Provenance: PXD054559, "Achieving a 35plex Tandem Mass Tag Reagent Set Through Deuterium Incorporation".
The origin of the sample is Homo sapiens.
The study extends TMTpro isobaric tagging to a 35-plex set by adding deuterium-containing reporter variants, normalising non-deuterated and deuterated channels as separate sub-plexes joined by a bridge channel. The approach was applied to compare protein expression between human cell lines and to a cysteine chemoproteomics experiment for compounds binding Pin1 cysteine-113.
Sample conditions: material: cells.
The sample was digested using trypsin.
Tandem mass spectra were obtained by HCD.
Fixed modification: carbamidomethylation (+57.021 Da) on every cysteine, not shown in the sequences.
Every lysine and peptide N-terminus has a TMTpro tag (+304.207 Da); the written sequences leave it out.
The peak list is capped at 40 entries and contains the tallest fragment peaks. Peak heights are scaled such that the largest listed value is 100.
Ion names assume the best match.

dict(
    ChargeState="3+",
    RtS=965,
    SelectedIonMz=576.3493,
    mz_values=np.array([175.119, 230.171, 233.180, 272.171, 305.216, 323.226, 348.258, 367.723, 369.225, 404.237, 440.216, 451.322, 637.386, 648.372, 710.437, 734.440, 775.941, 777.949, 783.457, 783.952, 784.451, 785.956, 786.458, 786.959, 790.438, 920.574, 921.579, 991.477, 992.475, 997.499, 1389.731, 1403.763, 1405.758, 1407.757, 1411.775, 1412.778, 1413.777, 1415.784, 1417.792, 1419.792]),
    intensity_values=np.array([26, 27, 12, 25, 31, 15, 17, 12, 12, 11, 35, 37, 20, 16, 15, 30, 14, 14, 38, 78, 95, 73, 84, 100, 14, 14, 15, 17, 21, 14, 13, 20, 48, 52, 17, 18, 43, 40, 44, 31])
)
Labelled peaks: y1 at 451.322 | intact tag at 305.216 | y6 M+1 at 921.579 | y4 at 710.437 | y6 at 920.574 | b5-NH3 at 790.438 | b5(2+) at 404.237
Proposed peptide: TSTGRPLGTTK
Match confidence: 0.90
Modifications: only the fixed ones | Formula: C62[13C]14H133N17[15N]4O23 | Precursor mass error: +1.5 ppm | Intensity explained: 11% | Protein match: UPF0461 protein C5orf24 (C5orf24, Q7Z6I8) | Position in protein: 104-114 | Observed mass: 1726.026 Da | Residues whose order the peaks leave open: T1-R5, P6-L7, G8-T10